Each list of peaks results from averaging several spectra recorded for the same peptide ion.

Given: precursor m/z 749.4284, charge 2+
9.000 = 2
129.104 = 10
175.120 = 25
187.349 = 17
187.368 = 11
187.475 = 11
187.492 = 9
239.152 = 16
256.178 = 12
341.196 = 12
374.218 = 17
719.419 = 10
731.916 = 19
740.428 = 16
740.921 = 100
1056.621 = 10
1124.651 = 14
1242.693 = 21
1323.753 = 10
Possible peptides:
1) VRGEVNKVIEQAR - good
Formula: C63H112N22O20
Calculated monoisotopic mass: 1496.8423 Da
Bonds covered: 4 of 12
Protein's organism: Escherichia coli
Residues whose order the peaks leave open: V1-R2, G3-E4, V5-E10, Q11-A12
Fragment matches: 740.921 -> precursor-NH3^2 | 175.120 -> y1 | 1242.693 -> y11 | 374.218 -> y3 | 740.428 -> precursor-H2O^2 | 239.152 -> b2-NH3 | 1124.651 -> b10 | 256.178 -> b2 | 1323.753 -> b12 | 1056.621 -> y9

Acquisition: Derived from Escherichia coli. Fragmentation | HCD.